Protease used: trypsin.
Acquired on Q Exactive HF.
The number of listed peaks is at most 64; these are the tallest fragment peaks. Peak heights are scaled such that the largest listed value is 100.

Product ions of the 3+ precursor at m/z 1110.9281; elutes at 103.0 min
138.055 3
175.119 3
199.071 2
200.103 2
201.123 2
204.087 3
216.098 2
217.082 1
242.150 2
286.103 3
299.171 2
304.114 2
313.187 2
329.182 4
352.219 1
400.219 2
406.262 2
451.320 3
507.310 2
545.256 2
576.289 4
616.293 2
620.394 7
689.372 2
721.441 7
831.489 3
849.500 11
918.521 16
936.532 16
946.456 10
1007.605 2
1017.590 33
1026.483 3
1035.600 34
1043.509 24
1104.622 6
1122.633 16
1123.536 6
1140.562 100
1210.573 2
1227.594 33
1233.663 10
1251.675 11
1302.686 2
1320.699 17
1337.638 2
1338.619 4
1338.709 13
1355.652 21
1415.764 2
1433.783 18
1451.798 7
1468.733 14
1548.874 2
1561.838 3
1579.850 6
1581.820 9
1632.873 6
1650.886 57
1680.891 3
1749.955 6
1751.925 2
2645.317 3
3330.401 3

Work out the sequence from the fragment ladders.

With m/z 1110.9281 and charge 3+, the precursor has a neutral mass of 3329.762 Da.

We read the y series from the C-terminus, starting from water plus a proton (19.018):
y1 175.119: +156.101 = R
y(n) 576.289: +401.170 = residues not identified by this step
y(n) 689.372: +113.083 = L/I
y(n) 946.456: +257.084 = a gap that fits C(+57.02) + P, or E + Q (order open)
y(n) 1043.509: +97.053 = P
y(n) 1140.562: +97.053 = P
y(n) 1227.594: +87.032 = S
y(n) 1355.652: +128.058 = Q
y(n) 1468.733: +113.081 = L/I
y(n) 1581.820: +113.087 = L/I
y(n) 1680.891: +99.071 = V
y(n) 1751.925: +71.034 = A
Going from the last y ion to the whole peptide (MH+): 1578.84 = residues not identified by this step

Starting from a proton (1.007), the b series reads from the N-terminus:
b1 406.262: +405.255 = T with the terminal +304.21
b2 507.310: +101.048 = T
b3 620.394: +113.084 = L/I
b4 721.441: +101.047 = T
b5 849.500: +128.059 = Q
b6 936.532: +87.032 = S
b7 1035.600: +99.068 = V
b8 1122.633: +87.033 = S
b9 1251.675: +129.042 = E
b10 1338.709: +87.034 = S
b11 1451.798: +113.089 = L/I
b12 1579.850: +128.052 = Q
b13 1650.886: +71.036 = A
b14 1749.955: +99.069 = V

These steps get as far as (tmtpro)-TTLTQSVSESLQAVLLQSPP[gap 257.084]L[gap 401.170]R, leaving the gaps open. L is written for L/I.

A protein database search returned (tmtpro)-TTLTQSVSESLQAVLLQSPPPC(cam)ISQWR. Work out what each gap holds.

The gap of 257.084 is PC(cam), calculated 257.083.
The gap of 401.170 is SQW, calculated 401.170.
The whole peptide comes to 3329.761 Da, against 3329.762 measured.

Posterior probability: 99%
Peaks accounted for: 175.12 is y_1, 199.07 is int(SE-H2O), 200.10 is int(QA), 201.12 is int(SL), 216.10 is int(QS), 217.08 is int(SE), 242.15 is int(LQ), 286.10 is int(SES-H2O), 299.17 is int(QAV), 304.11 is int(SES), 313.19 is int(LQA), 329.18 is int(SLQ), 400.22 is int(SLQA), 406.26 is b_1, 507.31 is b_2, 576.29 is y_4, 620.39 is b_3, 689.37 is y_5, 721.44 is b_4, 831.49 is b_5-H2O, 849.50 is b_5, 918.52 is b_6-H2O, 936.53 is b_6, 946.46 is y_7, 1007.61 is a_7, 1017.59 is b_7-H2O, 1026.48 is y_8-NH3, 1035.60 is b_7, 1043.51 is y_8, 1104.62 is b_8-H2O, 1122.63 is b_8, 1123.54 is y_9-NH3, 1140.56 is y_9, 1210.57 is y_10-NH3, 1227.59 is y_10, 1233.66 is b_9-H2O, 1251.68 is b_9, 1320.70 is b_10-H2O, 1337.64 is y_11-H2O, 1338.62 is y_11-NH3, 1338.71 is b_10, 1355.65 is y_11, 1433.78 is b_11-H2O, 1451.80 is b_11, 1468.73 is y_12, 1561.84 is b_12-H2O, 1579.85 is b_12, 1581.82 is y_13, 1632.87 is b_13-H2O, 1650.89 is b_13, 1680.89 is y_14, 1749.96 is b_14, 1751.93 is y_15